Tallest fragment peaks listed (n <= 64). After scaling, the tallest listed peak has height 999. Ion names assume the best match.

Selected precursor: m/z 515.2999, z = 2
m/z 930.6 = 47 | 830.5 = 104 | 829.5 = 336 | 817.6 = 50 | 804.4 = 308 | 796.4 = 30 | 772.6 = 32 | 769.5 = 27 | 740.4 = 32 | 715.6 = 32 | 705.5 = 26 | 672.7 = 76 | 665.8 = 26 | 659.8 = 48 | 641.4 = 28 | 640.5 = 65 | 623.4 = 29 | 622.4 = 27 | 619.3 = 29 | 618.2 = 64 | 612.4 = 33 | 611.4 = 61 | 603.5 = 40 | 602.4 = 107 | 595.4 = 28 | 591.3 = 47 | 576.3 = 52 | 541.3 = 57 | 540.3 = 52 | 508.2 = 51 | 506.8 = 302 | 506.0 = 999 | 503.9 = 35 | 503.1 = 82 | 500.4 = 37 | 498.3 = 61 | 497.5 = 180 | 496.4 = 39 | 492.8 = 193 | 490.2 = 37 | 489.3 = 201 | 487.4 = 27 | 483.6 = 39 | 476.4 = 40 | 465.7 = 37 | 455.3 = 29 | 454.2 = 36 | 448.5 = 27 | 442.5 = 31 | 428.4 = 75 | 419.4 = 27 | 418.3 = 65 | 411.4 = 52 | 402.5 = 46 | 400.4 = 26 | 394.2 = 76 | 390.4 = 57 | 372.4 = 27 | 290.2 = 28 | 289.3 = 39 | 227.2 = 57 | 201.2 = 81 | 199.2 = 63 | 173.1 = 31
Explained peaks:
| m/z | ion |
|---|---|
| 506.0 | p-H2O++ |
| 829.5 | y8 |
| 489.3 | y4 |
| 602.4 | y5 |
| 830.5 | y8 M+1 |
| 201.2 | b2 |
| 428.4 | b5 |
| 640.5 | b7 |
| 390.4 | y3 |
| 541.3 | b6 |
| 930.6 | y9 |
| 603.5 | y5 M+1 |
| 490.2 | y4 M+1 |
| 715.6 | y6 |
| 772.6 | y7 |
| 173.1 | a2 |
| 641.4 | b7 M+1 |
| 622.4 | b7-H2O |
Match: VTGGLLVQDK
Assignment confidence: very strong
Modifications: none
Calculated mass: 1028.5866 Da
Matched intensity: 46%
Bonds covered: 7 of 9
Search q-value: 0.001

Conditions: Species listed for the study: Bathymodiolus thermophilus and Bathymodiolus azoricus. Experimental condition: material: gill tissue. The proteins underwent trypsin digestion. Low-resolution MS/MS; allow 0.5 m/z on fragment masses.